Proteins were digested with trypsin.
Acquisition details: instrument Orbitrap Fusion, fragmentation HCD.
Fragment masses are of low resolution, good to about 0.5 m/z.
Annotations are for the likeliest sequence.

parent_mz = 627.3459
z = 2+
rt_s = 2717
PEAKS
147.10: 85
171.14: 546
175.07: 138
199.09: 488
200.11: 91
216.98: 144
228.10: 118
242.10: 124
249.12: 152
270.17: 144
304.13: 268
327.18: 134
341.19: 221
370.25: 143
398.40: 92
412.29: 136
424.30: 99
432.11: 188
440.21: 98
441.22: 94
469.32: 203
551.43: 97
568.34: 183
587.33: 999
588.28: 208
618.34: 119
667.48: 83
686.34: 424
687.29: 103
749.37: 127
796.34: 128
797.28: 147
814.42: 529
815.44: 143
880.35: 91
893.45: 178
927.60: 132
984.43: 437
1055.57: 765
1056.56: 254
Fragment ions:
171.14	a2
175.07	y1
199.09	b2
242.10	a3
270.17	b3
304.13	y2
327.18	b4
412.29	a5
440.21	b5
568.34	b6
587.33	y5
588.28	y5 isotope
618.34	parent-H2O++
667.48	b7
686.34	y6
687.29	y6 isotope
796.34	y7-H2O
814.42	y7
815.44	y7 isotope
927.60	y8
984.43	y9
1055.57	y10
1056.56	y10 isotope
Best match: VVAGLQVPADER
Assignment confidence: 99%
Lower-ranked matches: none in contention
Modifications: none
Precursor mass error: -0.2 ppm
Explained intensity: 74%
Cleavages seen: 8 of 11
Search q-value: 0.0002
Measured neutral mass: 1252.677 Da
Order taken from the database: P8-D10